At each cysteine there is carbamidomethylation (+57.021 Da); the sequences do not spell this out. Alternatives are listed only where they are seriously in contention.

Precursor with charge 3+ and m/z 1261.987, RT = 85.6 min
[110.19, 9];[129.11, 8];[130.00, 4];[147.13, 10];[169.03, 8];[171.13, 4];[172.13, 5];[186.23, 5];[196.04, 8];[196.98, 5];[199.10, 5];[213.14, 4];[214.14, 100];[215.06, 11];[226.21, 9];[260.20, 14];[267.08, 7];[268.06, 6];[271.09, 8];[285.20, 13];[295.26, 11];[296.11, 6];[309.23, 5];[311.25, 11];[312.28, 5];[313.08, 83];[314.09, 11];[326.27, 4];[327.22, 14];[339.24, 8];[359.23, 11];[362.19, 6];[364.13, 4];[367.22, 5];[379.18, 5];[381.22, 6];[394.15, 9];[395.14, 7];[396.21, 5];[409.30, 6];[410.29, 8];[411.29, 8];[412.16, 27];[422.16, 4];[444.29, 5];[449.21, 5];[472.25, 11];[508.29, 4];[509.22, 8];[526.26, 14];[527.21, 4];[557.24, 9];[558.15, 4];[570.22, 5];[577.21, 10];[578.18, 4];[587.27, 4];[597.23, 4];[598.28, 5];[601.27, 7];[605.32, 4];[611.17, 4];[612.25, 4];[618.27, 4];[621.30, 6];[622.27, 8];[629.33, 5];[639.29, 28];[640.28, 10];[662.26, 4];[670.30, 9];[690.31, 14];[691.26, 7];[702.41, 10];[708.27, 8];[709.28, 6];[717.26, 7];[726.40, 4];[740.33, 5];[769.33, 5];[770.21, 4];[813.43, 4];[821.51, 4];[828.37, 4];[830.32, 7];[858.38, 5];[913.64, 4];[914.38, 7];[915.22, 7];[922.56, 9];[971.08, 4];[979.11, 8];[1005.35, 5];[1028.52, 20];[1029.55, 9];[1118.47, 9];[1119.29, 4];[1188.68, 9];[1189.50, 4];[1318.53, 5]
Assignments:
Imm-H 110.19
y1-H2O 129.11
y1 147.13
b2-H2O 196.04
b2 214.14
y2 260.20
a3 285.20
b3 313.08
y3 359.23
b4-H2O 394.15
b4 412.16
y4 472.25
b5-H2O 508.29
b5-NH3 509.22
b5 526.26
b5 13C 527.21
y5 601.27
b6-H2O 621.30
b6-NH3 622.27
b6 639.29
b6 13C 640.28
y6 702.41
b7-H2O 708.27
b7 726.40
y7-NH3 813.43
b16^2 858.38
b17^2 922.56
y18^2 971.08
b18^2 979.11
y9 1028.52
y9 13C 1029.55
y10 1188.68
y10 13C 1189.50
Putative IDs:
1. (ac)-GNVVNLSLGFSHPVDHQLPAGITAECPTQTEIVLK	0.85
PTMs: acetylation on the N-terminus
Formula: C167H267N45O53S
Theoretical neutral mass: 3782.9302 Da
Cleavages seen: 17 of 34
Neutral mass: 3782.939 Da
Order taken from the database: G1-N2, L8-H16, P19-E25, P27-Q29

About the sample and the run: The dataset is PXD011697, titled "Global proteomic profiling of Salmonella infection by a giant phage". Sample source (organism): Salmonella phage SPN3US. The sample: material: cells; medium: M9CA medium with glucose. Enzymatic digestion was performed using trypsin. Spectra were acquired on Orbitrap Fusion Lumos. The fragment scans are low resolution (about ±0.5 m/z).